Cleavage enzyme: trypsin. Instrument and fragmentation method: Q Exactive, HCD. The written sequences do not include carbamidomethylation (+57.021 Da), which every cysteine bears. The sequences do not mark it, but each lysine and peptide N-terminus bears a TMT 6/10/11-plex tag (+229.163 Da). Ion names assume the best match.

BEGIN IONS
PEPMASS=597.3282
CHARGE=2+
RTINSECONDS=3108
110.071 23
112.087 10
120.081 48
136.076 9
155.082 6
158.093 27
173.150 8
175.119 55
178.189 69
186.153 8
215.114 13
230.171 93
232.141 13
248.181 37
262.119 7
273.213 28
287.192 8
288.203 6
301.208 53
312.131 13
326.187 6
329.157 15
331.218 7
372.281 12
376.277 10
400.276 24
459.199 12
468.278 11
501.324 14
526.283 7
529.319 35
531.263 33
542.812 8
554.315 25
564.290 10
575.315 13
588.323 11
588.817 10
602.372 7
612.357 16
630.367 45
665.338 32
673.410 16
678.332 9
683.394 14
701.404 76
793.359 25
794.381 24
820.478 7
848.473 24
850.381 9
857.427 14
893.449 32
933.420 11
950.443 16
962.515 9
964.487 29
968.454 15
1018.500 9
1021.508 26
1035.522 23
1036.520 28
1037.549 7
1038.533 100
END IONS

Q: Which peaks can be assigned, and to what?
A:
112.087 → imm R-NH3
120.081 → imm F
158.093 → y1-NH3
175.119 → y1
215.114 → y2-NH3
230.171 → whole tag
232.141 → y2
262.119 → internal-FN
273.213 → a1
301.208 → b1
329.157 → y3-NH3
372.281 → a2
400.276 → b2
501.324 → a3
529.319 → b3
564.290 → y5
588.323 → parent-H2O++
588.817 → parent-NH3++
602.372 → a4
612.357 → b4-H2O
630.367 → b4
665.338 → y6
673.410 → a5
683.394 → b5-H2O
701.404 → b5
794.381 → y7
820.478 → a6
848.473 → b6
893.449 → y8
962.515 → b7

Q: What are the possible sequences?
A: AVETAFNGR, 99%